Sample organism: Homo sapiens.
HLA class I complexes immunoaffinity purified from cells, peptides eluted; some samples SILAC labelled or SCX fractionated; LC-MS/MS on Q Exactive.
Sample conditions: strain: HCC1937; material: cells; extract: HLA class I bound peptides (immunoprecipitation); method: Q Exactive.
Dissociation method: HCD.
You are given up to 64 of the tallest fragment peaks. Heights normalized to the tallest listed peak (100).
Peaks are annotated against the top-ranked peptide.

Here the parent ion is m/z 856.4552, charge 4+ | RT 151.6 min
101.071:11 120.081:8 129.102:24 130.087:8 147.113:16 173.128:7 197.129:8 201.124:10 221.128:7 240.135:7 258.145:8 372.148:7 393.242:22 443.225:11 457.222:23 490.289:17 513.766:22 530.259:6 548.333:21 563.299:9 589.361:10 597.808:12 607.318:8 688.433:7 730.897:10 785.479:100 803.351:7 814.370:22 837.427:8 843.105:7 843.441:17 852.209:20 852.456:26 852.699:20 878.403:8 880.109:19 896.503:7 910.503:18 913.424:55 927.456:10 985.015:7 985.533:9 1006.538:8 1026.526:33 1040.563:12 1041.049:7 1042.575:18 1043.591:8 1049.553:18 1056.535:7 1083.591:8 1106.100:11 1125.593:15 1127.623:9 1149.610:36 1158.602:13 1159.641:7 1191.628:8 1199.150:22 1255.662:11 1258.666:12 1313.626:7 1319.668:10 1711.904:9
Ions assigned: {"101.071": "Q immonium", "129.102": "y1-H2O", "130.087": "y1-NH3", "147.113": "y1", "173.128": "internal SI-CO", "197.129": "internal PV", "201.124": "internal SI", "258.145": "y2-H2O", "372.148": "b4", "393.242": "y7++", "443.225": "internal GQEK", "457.222": "b9++", "490.289": "y4", "513.766": "b10++", "563.299": "b11++", "589.361": "y5", "597.808": "b12-H2O++", "688.433": "y6", "785.479": "y7", "814.370": "b8", "837.427": "b23+++", "852.209": "precursor-NH3++++", "852.456": "precursor-NH3++++ M+1", "880.109": "b24+++", "896.503": "y8-NH3", "913.424": "b9", "985.015": "y17++", "1026.526": "b10", "1040.563": "y18-H2O++", "1041.049": "y18-NH3++", "1042.575": "y9", "1049.553": "y18++", "1106.100": "y19++", "1125.593": "b11", "1149.610": "y20++", "1199.150": "y21++", "1258.666": "y11", "1319.668": "b24++", "1711.904": "b16"}
ID: GGQEKQGEVIVSIEEKPKEVSEEQPVVTLEK
Assignment confidence: 0.99
Mods: none
Molecular formula: C148H248N38O54
Monoisotopic mass: 3421.7828 Da
Order not fixed by the main ion series: G1-E4, K5-E8, E15-K16, P17-V20, S21-E22, T28-E30